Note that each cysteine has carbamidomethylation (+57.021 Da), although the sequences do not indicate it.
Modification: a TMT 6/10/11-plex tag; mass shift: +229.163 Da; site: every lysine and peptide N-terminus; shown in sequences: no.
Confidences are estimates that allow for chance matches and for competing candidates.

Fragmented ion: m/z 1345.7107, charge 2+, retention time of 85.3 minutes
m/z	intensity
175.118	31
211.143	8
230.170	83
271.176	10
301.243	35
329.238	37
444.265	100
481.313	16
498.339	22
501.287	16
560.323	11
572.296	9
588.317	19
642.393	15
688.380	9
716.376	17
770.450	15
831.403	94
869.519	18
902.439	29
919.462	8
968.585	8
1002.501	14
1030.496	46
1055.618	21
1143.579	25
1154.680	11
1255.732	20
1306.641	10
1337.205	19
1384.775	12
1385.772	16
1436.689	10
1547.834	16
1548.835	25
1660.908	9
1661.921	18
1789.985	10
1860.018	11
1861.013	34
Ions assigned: y1 +R (175.118), y4 +PIL (498.339), y6 +GS (642.393), y7 +Q (770.450), y8 +V (869.519), y9 +V (968.585), y10 +S (1055.618), y11 +V (1154.680), y12 +T (1255.732), y13 +E (1384.775), y14 +Y (1547.834), y15 +L (1660.908), y17 +AQ (1860.018), b1 +V (329.238), b2 +D (444.265), b3 +G (501.287), b4 +S (588.317), b5 +Q (716.376), b6 +D (831.403), b7 +A (902.439), b8 +Q (1030.496), b9 +L (1143.579), b10 +Y (1306.641), y2-NH3 (271.176), y4-NH3 (481.313), a1 (301.243), a4 (560.323), a5 (688.380), a8 (1002.501), prec-NH3++ (1337.205), internal PI (211.143), whole tag (230.170), y13 isotope (1385.772), y14 isotope (1548.835)
Best candidate: VDGSQDAQLYETVSVVQGSPILR
P(correct): 99%
Also possible: -
Elemental formula: C114[13C]4H193N30[15N]O40
Calculated monoisotopic mass: 2689.4126 Da
Bonds covered: 19 of 22
Protein match: Plexin-A3 (Plxna3, P70208)
Location: 443-465
Precursor neutral mass: 2689.407 Da
Residues the ladder does not order: G18-S19, P20-L22

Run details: Species in the dataset: Homo sapiens and Mus musculus. Recorded for this sample: method: TMT isobaric labelling, high pH reversed-phase fractionation, nanoLC-MS/MS DDA; fraction: fraction 11. For digestion, trypsin was used. Fragmented by HCD.